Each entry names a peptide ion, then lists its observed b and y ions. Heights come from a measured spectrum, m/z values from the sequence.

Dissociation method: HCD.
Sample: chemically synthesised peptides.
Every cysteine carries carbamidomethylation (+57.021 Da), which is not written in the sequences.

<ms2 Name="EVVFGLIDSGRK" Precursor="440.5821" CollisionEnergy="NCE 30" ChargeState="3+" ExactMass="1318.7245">
<ions>
  <Peak x="147.11" h="18" assignment="y1"/>
  <Peak x="224.14" h="6" assignment="y4 2+"/>
  <Peak x="229.12" h="19" assignment="b2"/>
  <Peak x="281.65" h="7" assignment="y5 2+"/>
  <Peak x="328.19" h="2" assignment="b3"/>
  <Peak x="338.19" h="22" assignment="y6 2+"/>
  <Peak x="360.24" h="6" assignment="y3"/>
  <Peak x="394.73" h="14" assignment="y7 2+"/>
  <Peak x="423.25" h="73" assignment="y8 2+"/>
  <Peak x="447.27" h="42" assignment="y4"/>
  <Peak x="496.78" h="99" assignment="y9 2+"/>
  <Peak x="546.31" h="24" assignment="y10 2+"/>
  <Peak x="562.29" h="100" assignment="y5"/>
  <Peak x="595.85" h="3" assignment="y11 2+"/>
  <Peak x="675.38" h="54" assignment="y6"/>
  <Peak x="788.46" h="9" assignment="y7"/>
  <Peak x="845.48" h="28" assignment="y8"/>
  <Peak x="992.55" h="3" assignment="y9"/>
</ions>
</ms2>

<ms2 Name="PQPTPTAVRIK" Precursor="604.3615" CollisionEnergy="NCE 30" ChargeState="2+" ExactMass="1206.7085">
<ions>
  <Peak x="147.11" h="2" assignment="y1"/>
  <Peak x="226.12" h="63" assignment="b2"/>
  <Peak x="392.76" h="12" assignment="y7 2+"/>
  <Peak x="424.22" h="2" assignment="b4"/>
  <Peak x="443.28" h="1" assignment="y8 2+"/>
  <Peak x="491.81" h="12" assignment="y9 2+"/>
  <Peak x="515.37" h="1" assignment="y4"/>
  <Peak x="555.84" h="1" assignment="y10 2+"/>
  <Peak x="687.45" h="1" assignment="y6"/>
  <Peak x="784.50" h="21" assignment="y7"/>
  <Peak x="885.55" h="4" assignment="y8"/>
  <Peak x="982.60" h="100" assignment="y9"/>
</ions>
</ms2>

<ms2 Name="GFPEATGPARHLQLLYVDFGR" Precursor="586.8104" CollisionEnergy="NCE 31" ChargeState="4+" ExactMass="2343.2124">
<ions>
  <Peak x="175.12" h="16" assignment="y1"/>
  <Peak x="205.10" h="16" assignment="b2"/>
  <Peak x="232.14" h="6" assignment="y2"/>
  <Peak x="297.16" h="3" assignment="y5 2+"/>
  <Peak x="378.69" h="6" assignment="y6 2+"/>
  <Peak x="379.21" h="75" assignment="y3"/>
  <Peak x="454.90" h="7" assignment="b13 3+"/>
  <Peak x="494.24" h="81" assignment="y4"/>
  <Peak x="530.29" h="18" assignment="b15 3+"/>
  <Peak x="593.30" h="68" assignment="y5"/>
  <Peak x="617.82" h="5" assignment="b12 2+"/>
  <Peak x="638.68" h="4" assignment="y17 3+"/>
  <Peak x="681.70" h="8" assignment="y18 3+"/>
  <Peak x="681.85" h="21" assignment="b13 2+"/>
  <Peak x="714.05" h="35" assignment="y19 3+"/>
  <Peak x="738.39" h="32" assignment="b14 2+"/>
  <Peak x="756.37" h="100" assignment="y6"/>
  <Peak x="794.93" h="17" assignment="b15 2+"/>
  <Peak x="842.97" h="13" assignment="y14 2+"/>
  <Peak x="869.45" h="29" assignment="y7"/>
  <Peak x="871.48" h="26" assignment="y15 2+"/>
  <Peak x="876.47" h="8" assignment="b16 2+"/>
  <Peak x="957.52" h="11" assignment="y17 2+"/>
  <Peak x="982.54" h="14" assignment="y8"/>
  <Peak x="1022.04" h="7" assignment="y18 2+"/>
  <Peak x="1110.59" h="5" assignment="y9"/>
</ions>
</ms2>

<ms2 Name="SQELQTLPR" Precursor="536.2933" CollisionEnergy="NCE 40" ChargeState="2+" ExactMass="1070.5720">
<ions>
  <Peak x="175.12" h="100" assignment="y1"/>
  <Peak x="216.10" h="53" assignment="b2"/>
  <Peak x="272.17" h="50" assignment="y2"/>
  <Peak x="345.14" h="16" assignment="b3"/>
  <Peak x="385.26" h="6" assignment="y3"/>
  <Peak x="486.30" h="24" assignment="y4"/>
  <Peak x="614.36" h="34" assignment="y5"/>
  <Peak x="727.45" h="22" assignment="y6"/>
  <Peak x="856.49" h="45" assignment="y7"/>
</ions>
</ms2>

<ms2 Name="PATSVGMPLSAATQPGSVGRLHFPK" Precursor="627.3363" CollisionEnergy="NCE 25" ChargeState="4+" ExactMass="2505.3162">
<ions>
  <Peak x="147.11" h="2" assignment="y1"/>
  <Peak x="169.10" h="6" assignment="b2"/>
  <Peak x="244.17" h="15" assignment="y2"/>
  <Peak x="270.14" h="10" assignment="b3"/>
  <Peak x="391.23" h="4" assignment="y3"/>
  <Peak x="398.90" h="3" assignment="y11 3+"/>
  <Peak x="441.58" h="1" assignment="y12 3+"/>
  <Peak x="456.25" h="6" assignment="b5"/>
  <Peak x="475.27" h="3" assignment="y13 3+"/>
  <Peak x="498.94" h="3" assignment="y14 3+"/>
  <Peak x="513.27" h="25" assignment="b6"/>
  <Peak x="522.62" h="1" assignment="y15 3+"/>
  <Peak x="528.29" h="1" assignment="y4"/>
  <Peak x="549.31" h="2" assignment="y10 2+"/>
  <Peak x="551.63" h="5" assignment="y16 3+"/>
  <Peak x="589.33" h="2" assignment="y17 3+"/>
  <Peak x="597.84" h="78" assignment="y11 2+"/>
  <Peak x="621.68" h="100" assignment="y18 3+"/>
  <Peak x="644.31" h="66" assignment="b7"/>
  <Peak x="661.87" h="19" assignment="y12 2+"/>
  <Peak x="665.36" h="3" assignment="y19 3+"/>
  <Peak x="712.39" h="49" assignment="y13 2+"/>
  <Peak x="741.36" h="3" assignment="b8"/>
  <Peak x="746.40" h="2" assignment="y22 3+"/>
  <Peak x="747.91" h="55" assignment="y14 2+"/>
  <Peak x="783.43" h="39" assignment="y15 2+"/>
  <Peak x="826.95" h="99" assignment="y16 2+"/>
  <Peak x="854.44" h="9" assignment="b9"/>
  <Peak x="883.49" h="15" assignment="y17 2+"/>
  <Peak x="932.02" h="17" assignment="y18 2+"/>
  <Peak x="941.48" h="3" assignment="b10"/>
  <Peak x="1012.51" h="3" assignment="b11"/>
  <Peak x="1083.55" h="1" assignment="b12"/>
  <Peak x="1180.61" h="1" assignment="b24 2+"/>
  <Peak x="1194.67" h="4" assignment="y11"/>
  <Peak x="1409.71" h="1" assignment="b15"/>
</ions>
</ms2>

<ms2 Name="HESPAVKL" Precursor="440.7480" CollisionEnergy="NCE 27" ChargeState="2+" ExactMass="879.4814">
<ions>
  <Peak x="132.10" h="3" assignment="y1"/>
  <Peak x="226.10" h="1" assignment="b4 2+"/>
  <Peak x="260.20" h="43" assignment="y2"/>
  <Peak x="261.62" h="1" assignment="b5 2+"/>
  <Peak x="267.11" h="29" assignment="b2"/>
  <Peak x="311.15" h="1" assignment="b6 2+"/>
  <Peak x="354.14" h="16" assignment="b3"/>
  <Peak x="359.27" h="4" assignment="y3"/>
  <Peak x="372.22" h="1" assignment="y7 2+"/>
  <Peak x="375.20" h="3" assignment="b7 2+"/>
  <Peak x="430.30" h="1" assignment="y4"/>
  <Peak x="451.19" h="1" assignment="b4"/>
  <Peak x="522.23" h="30" assignment="b5"/>
  <Peak x="527.36" h="5" assignment="y5"/>
  <Peak x="614.39" h="16" assignment="y6"/>
  <Peak x="621.30" h="100" assignment="b6"/>
  <Peak x="743.43" h="10" assignment="y7"/>
  <Peak x="749.39" h="4" assignment="b7"/>
</ions>
</ms2>

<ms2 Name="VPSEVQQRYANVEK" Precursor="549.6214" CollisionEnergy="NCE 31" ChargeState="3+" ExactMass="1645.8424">
<ions>
  <Peak x="147.11" h="35" assignment="y1"/>
  <Peak x="197.13" h="9" assignment="b2"/>
  <Peak x="276.16" h="11" assignment="y2"/>
  <Peak x="284.16" h="2" assignment="b3"/>
  <Peak x="375.22" h="3" assignment="y3"/>
  <Peak x="413.20" h="5" assignment="b4"/>
  <Peak x="489.27" h="5" assignment="y4"/>
  <Peak x="544.28" h="6" assignment="b9 2+"/>
  <Peak x="560.30" h="4" assignment="y5"/>
  <Peak x="568.30" h="17" assignment="y9 2+"/>
  <Peak x="617.83" h="17" assignment="y10 2+"/>
  <Peak x="636.82" h="15" assignment="b11 2+"/>
  <Peak x="682.35" h="34" assignment="y11 2+"/>
  <Peak x="686.35" h="3" assignment="b12 2+"/>
  <Peak x="723.37" h="5" assignment="y6"/>
  <Peak x="725.87" h="100" assignment="y12 2+"/>
  <Peak x="750.88" h="4" assignment="b13 2+"/>
  <Peak x="774.39" h="63" assignment="y13 2+"/>
  <Peak x="879.47" h="3" assignment="y7"/>
  <Peak x="1135.59" h="2" assignment="y9"/>
  <Peak x="1272.63" h="2" assignment="b11"/>
</ions>
</ms2>

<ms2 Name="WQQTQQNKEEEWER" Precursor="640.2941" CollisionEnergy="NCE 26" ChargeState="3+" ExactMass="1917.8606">
<ions>
  <Peak x="175.12" h="5" assignment="y1"/>
  <Peak x="304.16" h="1" assignment="y2"/>
  <Peak x="310.15" h="1" assignment="y4 2+"/>
  <Peak x="315.15" h="24" assignment="b2"/>
  <Peak x="443.20" h="4" assignment="b3"/>
  <Peak x="490.24" h="6" assignment="y3"/>
  <Peak x="503.24" h="1" assignment="y7 2+"/>
  <Peak x="560.26" h="6" assignment="y8 2+"/>
  <Peak x="586.28" h="1" assignment="b9 2+"/>
  <Peak x="619.28" h="11" assignment="y4"/>
  <Peak x="624.29" h="5" assignment="y9 2+"/>
  <Peak x="650.80" h="1" assignment="b10 2+"/>
  <Peak x="688.32" h="8" assignment="y10 2+"/>
  <Peak x="738.84" h="38" assignment="y11 2+"/>
  <Peak x="748.33" h="11" assignment="y5"/>
  <Peak x="802.87" h="100" assignment="y12 2+"/>
  <Peak x="866.90" h="31" assignment="y13 2+"/>
  <Peak x="877.37" h="14" assignment="y6"/>
  <Peak x="1005.46" h="3" assignment="y7"/>
  <Peak x="1119.51" h="3" assignment="y8"/>
  <Peak x="1247.57" h="1" assignment="y9"/>
</ions>
</ms2>

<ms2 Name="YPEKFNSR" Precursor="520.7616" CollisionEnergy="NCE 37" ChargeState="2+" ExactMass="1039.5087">
<ions>
  <Peak x="175.12" h="8" assignment="y1"/>
  <Peak x="261.12" h="11" assignment="b2"/>
  <Peak x="262.15" h="4" assignment="y2"/>
  <Peak x="326.18" h="9" assignment="y5 2+"/>
  <Peak x="376.19" h="13" assignment="y3"/>
  <Peak x="390.17" h="4" assignment="b3"/>
  <Peak x="390.70" h="6" assignment="y6 2+"/>
  <Peak x="439.23" h="100" assignment="y7 2+"/>
  <Peak x="523.26" h="59" assignment="y4"/>
  <Peak x="651.36" h="81" assignment="y5"/>
  <Peak x="780.40" h="83" assignment="y6"/>
  <Peak x="877.45" h="38" assignment="y7"/>
</ions>
</ms2>

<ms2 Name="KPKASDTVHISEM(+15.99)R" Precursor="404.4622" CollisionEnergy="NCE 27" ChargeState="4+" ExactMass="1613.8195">
<ions>
  <Peak x="175.12" h="5" assignment="y1"/>
  <Peak x="226.15" h="18" assignment="b2"/>
  <Peak x="256.66" h="1" assignment="b5 2+"/>
  <Peak x="314.18" h="1" assignment="b6 2+"/>
  <Peak x="322.15" h="10" assignment="y2"/>
  <Peak x="326.16" h="7" assignment="y5 2+"/>
  <Peak x="354.25" h="1" assignment="b3"/>
  <Peak x="359.87" h="1" assignment="b10 3+"/>
  <Peak x="364.70" h="1" assignment="b7 2+"/>
  <Peak x="394.69" h="25" assignment="y6 2+"/>
  <Peak x="414.23" h="1" assignment="b8 2+"/>
  <Peak x="425.29" h="1" assignment="b4"/>
  <Peak x="431.90" h="1" assignment="b12 3+"/>
  <Peak x="444.22" h="5" assignment="y7 2+"/>
  <Peak x="451.20" h="9" assignment="y3"/>
  <Peak x="463.90" h="8" assignment="y12 3+"/>
  <Peak x="482.76" h="18" assignment="b9 2+"/>
  <Peak x="494.75" h="11" assignment="y8 2+"/>
  <Peak x="496.25" h="100" assignment="y13 3+"/>
  <Peak x="538.23" h="65" assignment="y4"/>
  <Peak x="552.26" h="10" assignment="y9 2+"/>
  <Peak x="595.78" h="14" assignment="y10 2+"/>
  <Peak x="627.35" h="1" assignment="b6"/>
  <Peak x="631.30" h="44" assignment="y11 2+"/>
  <Peak x="651.31" h="23" assignment="y5"/>
  <Peak x="695.34" h="18" assignment="y12 2+"/>
  <Peak x="728.39" h="3" assignment="b7"/>
  <Peak x="788.37" h="9" assignment="y6"/>
  <Peak x="827.46" h="8" assignment="b8"/>
</ions>
</ms2>

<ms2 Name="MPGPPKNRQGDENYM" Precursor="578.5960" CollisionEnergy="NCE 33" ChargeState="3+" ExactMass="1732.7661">
<ions>
  <Peak x="150.06" h="42" assignment="y1"/>
  <Peak x="229.10" h="5" assignment="b2"/>
  <Peak x="286.12" h="3" assignment="b3"/>
  <Peak x="313.12" h="13" assignment="y2"/>
  <Peak x="383.17" h="3" assignment="b4"/>
  <Peak x="589.79" h="13" assignment="b11 2+"/>
  <Peak x="654.31" h="13" assignment="b12 2+"/>
  <Peak x="711.33" h="100" assignment="b13 2+"/>
  <Peak x="724.83" h="6" assignment="y12 2+"/>
  <Peak x="753.34" h="7" assignment="y13 2+"/>
  <Peak x="792.86" h="18" assignment="b14 2+"/>
  <Peak x="801.87" h="18" assignment="y14 2+"/>
  <Peak x="1351.61" h="3" assignment="y11"/>
</ions>
</ms2>

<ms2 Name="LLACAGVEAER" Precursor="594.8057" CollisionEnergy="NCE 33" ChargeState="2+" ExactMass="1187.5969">
<ions>
  <Peak x="175.12" h="54" assignment="y1"/>
  <Peak x="227.18" h="77" assignment="b2"/>
  <Peak x="298.21" h="15" assignment="b3"/>
  <Peak x="304.16" h="4" assignment="y2"/>
  <Peak x="375.20" h="12" assignment="y3"/>
  <Peak x="446.20" h="13" assignment="y8 2+"/>
  <Peak x="458.24" h="4" assignment="b4"/>
  <Peak x="481.72" h="4" assignment="y9 2+"/>
  <Peak x="504.24" h="25" assignment="y4"/>
  <Peak x="538.26" h="9" assignment="y10 2+"/>
  <Peak x="586.30" h="26" assignment="b6"/>
  <Peak x="603.31" h="12" assignment="y5"/>
  <Peak x="660.33" h="76" assignment="y6"/>
  <Peak x="731.37" h="69" assignment="y7"/>
  <Peak x="891.40" h="57" assignment="y8"/>
  <Peak x="962.44" h="100" assignment="y9"/>
  <Peak x="1075.52" h="8" assignment="y10"/>
</ions>
</ms2>

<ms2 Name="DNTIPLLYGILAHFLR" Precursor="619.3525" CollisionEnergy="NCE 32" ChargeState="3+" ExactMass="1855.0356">
<ions>
  <Peak x="175.12" h="26" assignment="y1"/>
  <Peak x="230.08" h="64" assignment="b2"/>
  <Peak x="288.20" h="8" assignment="y2"/>
  <Peak x="331.12" h="64" assignment="b3"/>
  <Peak x="378.73" h="5" assignment="y6 2+"/>
  <Peak x="435.27" h="15" assignment="y3"/>
  <Peak x="463.78" h="6" assignment="y8 2+"/>
  <Peak x="545.31" h="17" assignment="y9 2+"/>
  <Peak x="572.33" h="20" assignment="y4"/>
  <Peak x="601.86" h="23" assignment="y10 2+"/>
  <Peak x="643.37" h="46" assignment="y5"/>
  <Peak x="658.40" h="20" assignment="y11 2+"/>
  <Peak x="706.92" h="100" assignment="y12 2+"/>
  <Peak x="711.39" h="4" assignment="b13 2+"/>
  <Peak x="756.45" h="58" assignment="y6"/>
  <Peak x="763.47" h="9" assignment="y13 2+"/>
  <Peak x="869.54" h="18" assignment="y7"/>
  <Peak x="926.56" h="61" assignment="y8"/>
  <Peak x="1089.62" h="70" assignment="y9"/>
  <Peak x="1202.70" h="42" assignment="y10"/>
  <Peak x="1315.79" h="6" assignment="y11"/>
  <Peak x="1412.84" h="5" assignment="y12"/>
</ions>
</ms2>

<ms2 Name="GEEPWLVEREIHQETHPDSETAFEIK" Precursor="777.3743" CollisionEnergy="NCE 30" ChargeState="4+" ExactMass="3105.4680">
<ions>
  <Peak x="147.11" h="19" assignment="y1"/>
  <Peak x="187.07" h="63" assignment="b2"/>
  <Peak x="260.20" h="28" assignment="y2"/>
  <Peak x="316.11" h="5" assignment="b3"/>
  <Peak x="425.21" h="3" assignment="y11 3+"/>
  <Peak x="568.78" h="30" assignment="y10 2+"/>
  <Peak x="590.28" h="5" assignment="y15 3+"/>
  <Peak x="627.97" h="5" assignment="y16 3+"/>
  <Peak x="637.31" h="5" assignment="y11 2+"/>
  <Peak x="708.39" h="5" assignment="y6"/>
  <Peak x="723.02" h="13" assignment="y18 3+"/>
  <Peak x="766.03" h="12" assignment="y19 3+"/>
  <Peak x="799.06" h="21" assignment="y20 3+"/>
  <Peak x="816.38" h="4" assignment="y14 2+"/>
  <Peak x="836.75" h="27" assignment="y21 3+"/>
  <Peak x="837.44" h="14" assignment="y7"/>
  <Peak x="884.91" h="9" assignment="y15 2+"/>
  <Peak x="898.78" h="27" assignment="y22 3+"/>
  <Peak x="924.47" h="14" assignment="y8"/>
  <Peak x="931.13" h="100" assignment="y23 3+"/>
  <Peak x="974.14" h="22" assignment="y24 3+"/>
  <Peak x="1039.49" h="6" assignment="y9"/>
  <Peak x="1136.55" h="35" assignment="y10"/>
  <Peak x="1225.58" h="3" assignment="b10"/>
</ions>
</ms2>